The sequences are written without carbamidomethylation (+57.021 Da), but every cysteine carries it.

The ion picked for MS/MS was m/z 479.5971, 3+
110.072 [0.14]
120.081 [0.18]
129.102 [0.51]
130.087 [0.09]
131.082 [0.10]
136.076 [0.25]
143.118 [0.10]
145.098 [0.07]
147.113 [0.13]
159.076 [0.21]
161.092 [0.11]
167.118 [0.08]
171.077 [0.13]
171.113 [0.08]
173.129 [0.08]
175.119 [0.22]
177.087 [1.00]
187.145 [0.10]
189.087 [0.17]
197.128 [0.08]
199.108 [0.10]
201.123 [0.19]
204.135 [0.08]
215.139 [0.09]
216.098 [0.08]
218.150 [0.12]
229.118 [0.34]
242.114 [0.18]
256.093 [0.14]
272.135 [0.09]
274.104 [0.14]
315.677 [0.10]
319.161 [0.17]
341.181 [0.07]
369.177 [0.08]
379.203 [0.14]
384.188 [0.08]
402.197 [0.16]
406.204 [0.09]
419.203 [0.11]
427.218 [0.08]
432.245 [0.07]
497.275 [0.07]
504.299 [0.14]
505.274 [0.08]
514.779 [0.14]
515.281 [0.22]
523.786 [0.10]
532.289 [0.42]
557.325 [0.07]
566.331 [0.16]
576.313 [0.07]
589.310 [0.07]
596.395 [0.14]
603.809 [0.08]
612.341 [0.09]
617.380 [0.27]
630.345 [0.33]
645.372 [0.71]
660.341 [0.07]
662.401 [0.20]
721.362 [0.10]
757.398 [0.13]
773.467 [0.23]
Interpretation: RDFIIKDGTITSA - 0.99
Modified residues: none; Calculated monoisotopic mass: 1435.7671 Da; Precursor mass error: +1.7 ppm; Cleavages seen: 7 of 12; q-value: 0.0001; Protein: Alkaline phosphatase (MXAN_1389, Q1DCH7); Species: Myxococcus xanthus; Measured neutral mass: 1435.769 Da; Residues the ladder does not order: R1-D2, D7-T9, I10-T11, S12-A13
Assignments: 177.087 (y2) | 272.135 (b2) | 419.203 (b3) | 532.289 (b4) | 645.372 (b5) | 773.467 (b6) | 523.786 (b9++) | 159.076 (y2-H2O) | 514.779 (b9-H2O++) | 617.380 (a5) | 256.093 (int DGT-H2O) | 274.104 (int DGT) | 402.197 (int KDGT) | 120.081 (imm(F))

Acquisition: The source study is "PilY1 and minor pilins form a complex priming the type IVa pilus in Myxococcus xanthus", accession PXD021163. Sample organism: Myxococcus xanthus DK 1622. Recorded for this sample: strain: DK1622 derivative. The proteins were cleaved with trypsin. Acquired on Q Exactive.